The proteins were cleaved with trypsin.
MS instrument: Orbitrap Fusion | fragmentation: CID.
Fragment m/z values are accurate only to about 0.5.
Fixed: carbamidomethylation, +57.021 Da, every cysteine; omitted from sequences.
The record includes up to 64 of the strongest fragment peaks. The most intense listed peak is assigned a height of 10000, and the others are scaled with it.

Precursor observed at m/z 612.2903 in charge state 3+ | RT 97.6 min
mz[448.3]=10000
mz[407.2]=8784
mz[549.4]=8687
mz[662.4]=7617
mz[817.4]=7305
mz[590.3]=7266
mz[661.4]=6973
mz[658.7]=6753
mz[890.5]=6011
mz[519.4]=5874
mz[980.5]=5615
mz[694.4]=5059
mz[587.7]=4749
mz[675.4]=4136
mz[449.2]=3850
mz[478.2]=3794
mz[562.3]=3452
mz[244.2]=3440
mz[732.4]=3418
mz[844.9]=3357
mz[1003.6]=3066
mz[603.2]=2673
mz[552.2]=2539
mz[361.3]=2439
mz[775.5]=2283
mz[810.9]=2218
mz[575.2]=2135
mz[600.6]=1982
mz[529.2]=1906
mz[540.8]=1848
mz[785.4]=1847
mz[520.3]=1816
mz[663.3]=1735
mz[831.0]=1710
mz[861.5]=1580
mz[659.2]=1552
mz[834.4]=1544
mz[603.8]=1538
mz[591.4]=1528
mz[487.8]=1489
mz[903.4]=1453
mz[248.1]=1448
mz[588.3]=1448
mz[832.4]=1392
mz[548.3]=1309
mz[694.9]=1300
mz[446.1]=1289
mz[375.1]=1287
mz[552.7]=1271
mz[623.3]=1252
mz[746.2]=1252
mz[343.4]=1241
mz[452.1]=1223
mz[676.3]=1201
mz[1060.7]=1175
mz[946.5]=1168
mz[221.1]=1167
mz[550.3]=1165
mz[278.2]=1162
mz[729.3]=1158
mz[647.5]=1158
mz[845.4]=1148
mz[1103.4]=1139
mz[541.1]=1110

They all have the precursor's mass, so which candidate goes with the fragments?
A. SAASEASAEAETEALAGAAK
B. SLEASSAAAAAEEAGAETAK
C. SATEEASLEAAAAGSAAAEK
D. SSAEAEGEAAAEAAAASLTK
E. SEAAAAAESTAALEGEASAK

D fits best.

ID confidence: 0.99
Peak labels: 448.3: y4; 590.3: y6; 661.4: y7; 658.7: b15(2+); 519.4: y5; 694.4: b16(2+); 587.7: b13(2+); 449.2: y4 isotope; 732.4: y8; 844.9: b19(2+); 1003.6: y11; 552.2: b12(2+); 361.3: y3; 575.2: b6; 785.4: b18-H2O(2+); 520.3: y5 isotope; 831.0: y18(2+); 861.5: y9; 591.4: y6 isotope; 487.8: b11(2+); 903.4: b10; 248.1: y2; 832.4: b9; 446.1: b5; 375.1: b4; 623.3: b14(2+); 452.1: b10(2+); 1103.4: b12